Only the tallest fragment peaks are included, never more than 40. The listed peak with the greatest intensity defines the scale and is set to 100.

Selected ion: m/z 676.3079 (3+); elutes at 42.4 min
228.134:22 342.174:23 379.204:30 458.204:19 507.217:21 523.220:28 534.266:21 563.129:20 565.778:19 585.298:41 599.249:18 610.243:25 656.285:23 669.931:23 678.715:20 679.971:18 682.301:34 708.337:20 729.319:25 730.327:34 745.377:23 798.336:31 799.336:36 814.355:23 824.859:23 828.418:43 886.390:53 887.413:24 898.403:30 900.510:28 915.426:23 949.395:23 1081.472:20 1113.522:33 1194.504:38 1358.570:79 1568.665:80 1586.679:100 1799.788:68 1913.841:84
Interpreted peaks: 523.220 is y4, 610.243 is y5, 886.390 is y7, 1358.570 is y11, 729.319 is y12++, 1586.679 is y13, 1799.788 is y15, 1913.841 is y16, 228.134 is b2, 342.174 is b3, 1568.665 is y13-H2O
Assignment: INNVEVYDGHIYSC[Carbamidomethyl]ESK - 50% / INNVEVYDGHLYSC[Carbamidomethyl]ESK - 50%
Measured neutral mass: 2025.902 Da

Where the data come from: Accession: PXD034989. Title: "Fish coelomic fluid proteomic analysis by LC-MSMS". Peptides were produced with trypsin as the protease. Data were collected on timsTOF Pro.